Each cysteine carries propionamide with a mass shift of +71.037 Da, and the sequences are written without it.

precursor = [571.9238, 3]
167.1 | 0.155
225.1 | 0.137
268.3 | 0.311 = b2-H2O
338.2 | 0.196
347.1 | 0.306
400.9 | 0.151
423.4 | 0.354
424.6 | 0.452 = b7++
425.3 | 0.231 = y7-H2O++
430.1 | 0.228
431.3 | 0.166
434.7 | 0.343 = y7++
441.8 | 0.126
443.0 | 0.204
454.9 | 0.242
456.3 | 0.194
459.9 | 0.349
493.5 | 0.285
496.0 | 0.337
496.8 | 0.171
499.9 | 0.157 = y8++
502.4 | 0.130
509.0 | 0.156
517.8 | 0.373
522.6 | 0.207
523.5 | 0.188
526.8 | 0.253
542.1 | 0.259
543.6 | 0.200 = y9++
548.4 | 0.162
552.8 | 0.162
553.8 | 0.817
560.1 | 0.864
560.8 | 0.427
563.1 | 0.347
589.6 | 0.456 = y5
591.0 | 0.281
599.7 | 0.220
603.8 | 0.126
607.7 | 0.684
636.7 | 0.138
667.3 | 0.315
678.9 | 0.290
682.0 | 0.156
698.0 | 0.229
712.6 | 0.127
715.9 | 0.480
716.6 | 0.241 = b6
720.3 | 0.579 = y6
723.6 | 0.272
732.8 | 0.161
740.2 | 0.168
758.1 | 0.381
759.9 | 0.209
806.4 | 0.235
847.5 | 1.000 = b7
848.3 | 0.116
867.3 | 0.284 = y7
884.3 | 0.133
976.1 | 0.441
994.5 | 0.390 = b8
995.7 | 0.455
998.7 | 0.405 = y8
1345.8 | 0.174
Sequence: ERDPMSMFMAFHSK (0.99)
Theoretical neutral mass: 1712.7473 Da | Intensity explained: 27% | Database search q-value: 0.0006 | Taxon: Desulfovibrio falkowii | Measured neutral mass: 1712.750 Da | Order not fixed by the main ion series: E1-M5, A10-K14

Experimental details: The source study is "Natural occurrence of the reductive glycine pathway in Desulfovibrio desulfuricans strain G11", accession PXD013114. Species sampled: Desulfovibrio falkowii. Sample conditions: strain: G11 (DSM 7057); material: cells; medium: heterotrophic (acetate/H2/CO2/sulphate); time: late exponential phase. Cleaved with trypsin. The measurements used LTQ Orbitrap as the mass spectrometer and CID for fragmentation. Fragment masses are of low resolution, good to about 0.5 m/z.